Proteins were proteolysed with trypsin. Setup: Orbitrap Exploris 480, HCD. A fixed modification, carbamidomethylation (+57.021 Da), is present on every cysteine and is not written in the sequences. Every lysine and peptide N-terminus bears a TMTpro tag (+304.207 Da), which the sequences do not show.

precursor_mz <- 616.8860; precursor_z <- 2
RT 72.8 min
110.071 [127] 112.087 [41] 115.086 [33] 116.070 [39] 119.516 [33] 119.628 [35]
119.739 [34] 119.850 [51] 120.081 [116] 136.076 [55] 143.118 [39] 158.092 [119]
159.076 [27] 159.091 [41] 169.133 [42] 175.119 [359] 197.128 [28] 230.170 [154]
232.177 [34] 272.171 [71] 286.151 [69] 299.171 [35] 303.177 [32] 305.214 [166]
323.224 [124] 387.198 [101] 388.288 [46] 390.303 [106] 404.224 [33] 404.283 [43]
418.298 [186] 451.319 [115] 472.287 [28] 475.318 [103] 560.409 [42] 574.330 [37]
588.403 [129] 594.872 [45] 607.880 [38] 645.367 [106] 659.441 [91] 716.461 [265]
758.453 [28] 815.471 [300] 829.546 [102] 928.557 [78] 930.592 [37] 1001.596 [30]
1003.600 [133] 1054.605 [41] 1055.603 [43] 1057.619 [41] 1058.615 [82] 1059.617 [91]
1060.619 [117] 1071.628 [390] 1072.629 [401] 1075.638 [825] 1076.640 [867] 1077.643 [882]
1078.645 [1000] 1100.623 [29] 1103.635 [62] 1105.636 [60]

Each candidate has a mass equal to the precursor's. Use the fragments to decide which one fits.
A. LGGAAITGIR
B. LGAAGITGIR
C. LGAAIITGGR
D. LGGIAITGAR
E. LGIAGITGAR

Option E.

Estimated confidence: almost certain, 99%
Peaks accounted for: 112.087 is R-NH3 immonium | 158.092 is y1-NH3 | 175.119 is y1 | 286.151 is y3-NH3 | 299.171 is int. GIAG | 303.177 is y3 | 305.214 is whole tag | 387.198 is y4-NH3 | 390.303 is a1 | 404.224 is y4 | 418.298 is b1 | 475.318 is b2 | 560.409 is a3 | 574.330 is y6 | 588.403 is b3 | 607.880 is parent-H2O²⁺ | 645.367 is y7 | 659.441 is b4 | 716.461 is b5 | 758.453 is y8 | 815.471 is y9 | 829.546 is b6 | 930.592 is b7